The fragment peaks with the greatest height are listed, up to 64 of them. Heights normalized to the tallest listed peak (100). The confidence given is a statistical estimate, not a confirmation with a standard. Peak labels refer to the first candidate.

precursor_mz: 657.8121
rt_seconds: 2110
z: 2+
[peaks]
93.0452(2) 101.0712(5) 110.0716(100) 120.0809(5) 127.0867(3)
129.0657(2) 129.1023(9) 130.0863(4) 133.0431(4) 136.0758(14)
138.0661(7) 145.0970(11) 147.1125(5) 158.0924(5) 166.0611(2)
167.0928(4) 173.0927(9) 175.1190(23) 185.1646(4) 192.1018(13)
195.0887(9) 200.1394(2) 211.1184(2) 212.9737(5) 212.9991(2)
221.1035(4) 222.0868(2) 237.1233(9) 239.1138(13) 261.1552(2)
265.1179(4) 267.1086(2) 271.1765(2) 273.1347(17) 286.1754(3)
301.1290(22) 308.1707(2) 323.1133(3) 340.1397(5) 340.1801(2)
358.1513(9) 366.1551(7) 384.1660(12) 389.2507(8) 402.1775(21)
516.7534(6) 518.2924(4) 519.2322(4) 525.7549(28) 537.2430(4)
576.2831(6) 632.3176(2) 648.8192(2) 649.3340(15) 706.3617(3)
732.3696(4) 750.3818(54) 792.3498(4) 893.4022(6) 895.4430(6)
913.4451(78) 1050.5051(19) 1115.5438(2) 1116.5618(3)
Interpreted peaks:
y1 +R	175.12
y3 +TL	389.25
y4 +E	518.29
y5 +M	649.33
y6 +T	750.38
y7 +Y	913.45
y8 +H	1050.51
y8^2	525.75
y9^2 +T	576.28
b2 +YT	265.12
b3 +H	402.18
y1-17	158.09
y2-17	271.18
y6-18	732.37
y7-18	895.44
y8-18^2	516.75
b3-18	384.17
a2	237.12
internal TH-28	211.12
internal TH-18	221.10
internal TH	239.11
internal HY-28	273.13
internal HY	301.13
imm H	110.07
imm Y	136.08
Possible sequences:
1) YTHYTMETLR - 0.99
Formula: C58H87N15O18S; Calculated monoisotopic mass: 1313.6074 Da; Backbone bonds with an ion: 8 of 9; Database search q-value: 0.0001; Organism: Dreissena polymorpha; Precursor neutral mass: 1313.610 Da; Residues the ladder does not order: T8-L9

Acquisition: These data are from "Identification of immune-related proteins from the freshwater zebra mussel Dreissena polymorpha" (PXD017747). The sample originates from Dreissena polymorpha. The digest was prepared with trypsin. Mass spectrometer: Q Exactive HF.